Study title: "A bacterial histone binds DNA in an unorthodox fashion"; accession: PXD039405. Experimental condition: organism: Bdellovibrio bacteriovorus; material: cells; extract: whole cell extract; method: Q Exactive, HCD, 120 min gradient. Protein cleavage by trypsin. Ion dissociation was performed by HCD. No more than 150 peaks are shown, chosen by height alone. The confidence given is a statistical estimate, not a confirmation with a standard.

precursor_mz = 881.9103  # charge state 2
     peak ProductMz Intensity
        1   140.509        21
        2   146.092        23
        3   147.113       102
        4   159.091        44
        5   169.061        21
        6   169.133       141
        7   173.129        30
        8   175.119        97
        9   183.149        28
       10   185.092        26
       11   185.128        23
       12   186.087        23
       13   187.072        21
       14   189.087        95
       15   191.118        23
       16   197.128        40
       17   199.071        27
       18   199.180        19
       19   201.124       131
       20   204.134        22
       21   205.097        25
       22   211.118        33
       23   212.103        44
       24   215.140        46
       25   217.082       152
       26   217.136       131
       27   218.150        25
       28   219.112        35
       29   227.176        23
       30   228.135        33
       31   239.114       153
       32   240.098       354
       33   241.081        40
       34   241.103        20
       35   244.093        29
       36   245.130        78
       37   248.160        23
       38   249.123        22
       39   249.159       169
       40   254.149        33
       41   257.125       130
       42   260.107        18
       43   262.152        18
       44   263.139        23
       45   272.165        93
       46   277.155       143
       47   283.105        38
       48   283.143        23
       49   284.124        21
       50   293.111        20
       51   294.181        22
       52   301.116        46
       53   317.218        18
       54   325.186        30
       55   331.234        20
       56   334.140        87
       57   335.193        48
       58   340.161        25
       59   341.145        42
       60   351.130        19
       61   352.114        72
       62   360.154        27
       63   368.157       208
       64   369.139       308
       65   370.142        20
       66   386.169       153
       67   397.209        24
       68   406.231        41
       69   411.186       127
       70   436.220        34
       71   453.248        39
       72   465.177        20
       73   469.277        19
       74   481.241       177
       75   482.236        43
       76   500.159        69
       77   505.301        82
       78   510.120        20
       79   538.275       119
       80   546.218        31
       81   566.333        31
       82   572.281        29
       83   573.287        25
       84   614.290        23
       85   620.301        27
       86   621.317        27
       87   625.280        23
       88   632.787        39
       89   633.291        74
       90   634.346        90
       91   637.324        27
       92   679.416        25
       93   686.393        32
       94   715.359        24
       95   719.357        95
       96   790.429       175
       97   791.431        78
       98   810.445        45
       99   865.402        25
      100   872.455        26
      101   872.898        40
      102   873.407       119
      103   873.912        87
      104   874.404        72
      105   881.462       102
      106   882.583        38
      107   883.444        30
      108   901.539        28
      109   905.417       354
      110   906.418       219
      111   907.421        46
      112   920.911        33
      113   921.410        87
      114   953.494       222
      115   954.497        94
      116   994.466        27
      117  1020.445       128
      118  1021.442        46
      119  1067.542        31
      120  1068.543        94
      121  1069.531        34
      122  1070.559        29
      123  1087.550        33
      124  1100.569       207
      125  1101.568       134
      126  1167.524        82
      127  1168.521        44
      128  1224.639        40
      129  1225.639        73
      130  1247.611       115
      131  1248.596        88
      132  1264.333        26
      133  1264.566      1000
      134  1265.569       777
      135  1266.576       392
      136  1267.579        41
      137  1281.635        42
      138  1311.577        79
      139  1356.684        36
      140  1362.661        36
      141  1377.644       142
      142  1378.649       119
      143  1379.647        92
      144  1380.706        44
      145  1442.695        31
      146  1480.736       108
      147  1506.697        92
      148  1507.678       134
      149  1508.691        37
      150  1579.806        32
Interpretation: QQELPFDGEFFYSR
Certainty: firm, 99%
Mods: none | Bond coverage: 10 of 13 | Protein's organism: Bdellovibrio bacteriovorus
Fragment assignments: internal GE-H2O at 169.06, y1 at 175.12, internal GE at 187.07, internal PF-CO at 217.14, b2-H2O at 239.11, b2-NH3 at 240.10, b2-NH3 iso1 at 241.10, internal PF at 245.13, b2 at 257.13, y2 at 262.15, internal GEF at 334.14, internal PFD at 360.15, b3-H2O at 368.16, b3-NH3 at 369.14, b3-NH3 iso1 at 370.14, b3 at 386.17, b4-H2O at 481.24, internal PFDGE at 546.22, y4 at 572.28, y10^2 at 632.79, y5 at 719.36, precursor-H2O^2 at 872.90, precursor-NH3^2 at 873.41, precursor-NH3^2 iso1 at 873.91, y7 at 905.42, y7 iso1 at 906.42, y7 iso2 at 907.42, y8 at 1020.45, y8 iso1 at 1021.44, y9 at 1167.52, y9 iso1 at 1168.52, y10 at 1264.57, y10 iso1 at 1265.57, y10 iso2 at 1266.58, y10 iso3 at 1267.58, y11 at 1377.64, y11 iso1 at 1378.65, y11 iso2 at 1379.65, y12 at 1506.70